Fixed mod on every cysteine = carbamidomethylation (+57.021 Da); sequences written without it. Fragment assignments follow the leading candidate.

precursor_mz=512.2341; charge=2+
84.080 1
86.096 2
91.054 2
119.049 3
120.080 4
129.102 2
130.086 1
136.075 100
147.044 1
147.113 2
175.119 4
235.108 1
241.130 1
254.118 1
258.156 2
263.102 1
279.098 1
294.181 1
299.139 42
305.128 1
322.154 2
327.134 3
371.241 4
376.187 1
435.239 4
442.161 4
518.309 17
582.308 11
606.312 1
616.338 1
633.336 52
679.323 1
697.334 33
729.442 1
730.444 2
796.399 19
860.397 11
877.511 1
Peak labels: 175.12 is y1, 322.15 is y2, 435.24 is y3, 582.31 is y4, 697.33 is y5, 860.40 is y6, 327.13 is b2, 442.16 is b3, 258.16 is y2-CH4SO, 305.13 is y2-NH3, 371.24 is y3-CH4SO, 518.31 is y4-CH4SO, 633.34 is y5-CH4SO, 679.32 is y5-H2O, 796.40 is y6-CH4SO, 299.14 is a2, 235.11 is internal DF-CO, 263.10 is internal DF, 279.10 is internal YD, 376.19 is internal DFI, 86.10 is immonium L/I, 120.08 is immonium F, 136.08 is immonium Y
Best match: YYDFIM[+15.9949]R (prob. 0.99)
Molecular formula: C48H66N10O13S
Theoretical neutral mass: 1022.4532 Da
Bonds covered: 6 of 6
Source protein: GYF domain-containing protein (KIW84_076767, A0A9D4VXE0)
Order taken from the database: none

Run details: The sample was taken from Lathyrus oleraceus. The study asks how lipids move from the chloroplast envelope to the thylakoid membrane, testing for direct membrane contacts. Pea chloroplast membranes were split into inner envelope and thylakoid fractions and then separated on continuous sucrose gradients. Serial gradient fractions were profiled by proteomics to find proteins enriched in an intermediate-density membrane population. Conditions of this sample: material: chloroplast membrane fraction; extract: sucrose gradient membrane fraction, in-gel tryptic digest. Proteins were cut into peptides with trypsin. Analysis was carried out on Orbitrap Eclipse.